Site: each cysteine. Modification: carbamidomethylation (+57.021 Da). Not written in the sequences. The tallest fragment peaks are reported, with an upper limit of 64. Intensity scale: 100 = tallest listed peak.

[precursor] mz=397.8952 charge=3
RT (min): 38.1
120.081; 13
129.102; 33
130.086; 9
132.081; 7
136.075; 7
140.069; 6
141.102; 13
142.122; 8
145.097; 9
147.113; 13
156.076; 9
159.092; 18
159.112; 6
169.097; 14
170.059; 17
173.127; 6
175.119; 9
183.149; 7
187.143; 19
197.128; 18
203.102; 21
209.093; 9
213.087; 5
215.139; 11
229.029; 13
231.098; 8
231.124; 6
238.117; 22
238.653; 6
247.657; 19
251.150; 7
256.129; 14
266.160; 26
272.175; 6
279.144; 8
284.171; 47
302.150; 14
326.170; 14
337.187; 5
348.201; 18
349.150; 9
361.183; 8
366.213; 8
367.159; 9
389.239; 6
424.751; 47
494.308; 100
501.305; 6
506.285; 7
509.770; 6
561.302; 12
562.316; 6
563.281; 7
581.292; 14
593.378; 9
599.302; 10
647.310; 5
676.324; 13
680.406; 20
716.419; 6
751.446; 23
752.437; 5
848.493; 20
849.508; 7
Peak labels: 129.102 y1-H2O, 130.086 y1-NH3, 141.102 internal PA-CO, 147.113 y1, 169.097 internal PA, 187.143 a2, 197.128 b2-H2O, 203.102 internal TE-CO, 213.087 internal TE-H2O, 215.139 b2, 231.098 internal TE, 238.117 internal PAS-H2O, 247.657 y4^2, 251.150 internal IH, 256.129 internal PAS, 266.160 y2-H2O, 284.171 y2, 326.170 b3-H2O, 348.201 internal PIH, 424.751 y8^2, 494.308 y4, 581.292 b6-H2O, 593.378 y5, 599.302 b6, 680.406 y6, 751.446 y7, 848.493 y8
Ranking:
#1 LTEPASVPIHK (confidence 0.99)
Mods: none
Theoretical neutral mass: 1190.6659 Da
Precursor error: -1.8 ppm
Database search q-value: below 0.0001
Neutral mass: 1190.664 Da
Order not shown by the fragments: L1-T2, P8-I9

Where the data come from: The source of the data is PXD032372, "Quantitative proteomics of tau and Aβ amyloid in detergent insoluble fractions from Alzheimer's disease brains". The sample was taken from Homo sapiens. Sample conditions: material: frontal cortex; clinical group: Alzheimer's disease. Protease used: trypsin. The mass spectrometer used was Orbitrap Eclipse, with HCD as the fragmentation method.